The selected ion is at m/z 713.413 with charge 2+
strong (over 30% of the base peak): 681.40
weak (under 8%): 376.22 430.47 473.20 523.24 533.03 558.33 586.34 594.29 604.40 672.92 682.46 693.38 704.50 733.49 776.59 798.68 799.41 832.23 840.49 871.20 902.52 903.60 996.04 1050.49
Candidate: (+229.16)-ENIM(+15.99)VAFK(+229.16) (confidence 90%)
PTMs: a TMT 6/10/11-plex tag on the N-terminus, oxidation on M4 and a TMT 6/10/11-plex tag on K8
Share of listed intensity explained: 5%
Cleavages seen: 1 of 7
Source protein: Aquaporin-4 (AQP4, P55087)
Taxon: Homo sapiens
Observed mass: 1424.811 Da
Annotation: 523.24 = y2 | 704.50 = parent-H2O²⁺

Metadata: Species sampled: Homo sapiens. Digested with trypsin. Fragmentation was carried out by CID, with Orbitrap Fusion as the instrument. Fragments were measured at unit resolution, so match them within 0.5 m/z.